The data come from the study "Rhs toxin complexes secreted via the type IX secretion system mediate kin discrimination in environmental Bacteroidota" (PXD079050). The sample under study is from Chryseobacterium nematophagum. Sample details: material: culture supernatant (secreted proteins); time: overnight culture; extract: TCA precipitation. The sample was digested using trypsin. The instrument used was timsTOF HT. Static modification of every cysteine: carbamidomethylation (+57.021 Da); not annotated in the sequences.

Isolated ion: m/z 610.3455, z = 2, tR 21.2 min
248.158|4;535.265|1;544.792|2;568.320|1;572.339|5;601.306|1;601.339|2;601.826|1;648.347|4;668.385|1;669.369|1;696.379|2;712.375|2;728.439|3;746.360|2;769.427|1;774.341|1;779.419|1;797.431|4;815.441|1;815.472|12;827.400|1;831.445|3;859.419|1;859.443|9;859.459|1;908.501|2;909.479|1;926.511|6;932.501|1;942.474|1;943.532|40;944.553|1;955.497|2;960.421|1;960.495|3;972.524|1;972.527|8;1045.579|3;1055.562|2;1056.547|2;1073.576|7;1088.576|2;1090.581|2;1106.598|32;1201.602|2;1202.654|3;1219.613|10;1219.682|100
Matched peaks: 248.158 (y2), 572.339 (y5), 728.439 (y6), 815.472 (y7), 943.532 (y8), 1106.598 (y9), 648.347 (b5), 859.443 (b7), 972.527 (b8), 1073.576 (b9), 926.511 (y8-NH3), 1088.576 (y9-H2O), 544.792 (y9-H2O^2), 955.497 (b8-NH3), 1055.562 (b9-H2O), 1056.547 (b9-NH3), 831.445 (a7), 1045.579 (a9), 601.339 (precursor-H2O^2), 601.826 (precursor-NH3^2), 1219.682 (precursor), 535.265 (internal-YQSR)
Best hit: IYQSRPNLTK
Estimated probability: 0.99
Calculated mass: 1218.6721 Da | Backbone bonds with an ion: 8 of 9 | Observed mass: 1218.676 Da | Order not shown by the fragments: P6-N7
Further peaks fit a co-eluting peptide: YTKDHEWIK, 2+, precursor 610.31. Ions: 712.375 (y5), 774.341 (b6), 827.400 (y6), 960.421 (b7)